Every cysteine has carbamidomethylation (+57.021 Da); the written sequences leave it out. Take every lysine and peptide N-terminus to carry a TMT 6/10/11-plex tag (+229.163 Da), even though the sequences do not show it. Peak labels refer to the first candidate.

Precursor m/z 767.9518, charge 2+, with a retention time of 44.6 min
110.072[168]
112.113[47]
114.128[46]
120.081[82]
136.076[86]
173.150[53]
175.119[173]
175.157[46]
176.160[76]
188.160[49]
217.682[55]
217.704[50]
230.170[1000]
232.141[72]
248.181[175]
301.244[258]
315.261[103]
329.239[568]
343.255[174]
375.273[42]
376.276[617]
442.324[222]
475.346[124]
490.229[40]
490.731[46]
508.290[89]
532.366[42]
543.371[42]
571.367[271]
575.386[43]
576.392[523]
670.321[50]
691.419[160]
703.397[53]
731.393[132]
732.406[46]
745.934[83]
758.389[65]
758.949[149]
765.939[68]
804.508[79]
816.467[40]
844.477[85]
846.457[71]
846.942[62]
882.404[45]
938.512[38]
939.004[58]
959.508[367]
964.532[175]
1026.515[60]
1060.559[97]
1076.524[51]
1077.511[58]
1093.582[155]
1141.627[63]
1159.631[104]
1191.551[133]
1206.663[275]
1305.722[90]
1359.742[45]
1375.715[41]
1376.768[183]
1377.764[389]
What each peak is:
- y1, 376.276
- y2, 475.346
- y3, 576.392
- y4, 691.419
- y5, 804.508
- y6, 964.532
- y7, 1093.582
- y8, 1206.663
- b1, 329.239
- b2, 442.324
- b3, 571.367
- b4, 731.393
- b5, 844.477
- b6, 959.508
- b7, 1060.559
- b8, 1159.631
- b8-H2O, 1141.627
- a1, 301.244
- a3, 543.371
- p-H2O^2+, 758.949
- tag ion, 230.170
ID: VLECLDTVK
Conf.: 99%
Other contenders: none
PTMs: only the fixed ones; Monoisotopic mass: 1533.8842 Da; Share of listed intensity explained: 61%; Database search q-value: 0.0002; Neutral mass: 1533.889 Da; Residues the ladder does not order: none

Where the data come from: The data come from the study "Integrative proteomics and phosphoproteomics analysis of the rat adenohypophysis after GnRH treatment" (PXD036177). Source species: Rattus norvegicus. Experimental condition: material: adenohypophysis; multiplexed conditions: negative control and GnRH (gonadorelin) treated. The digesting enzyme was trypsin. Instrument: Q Exactive HF, HCD.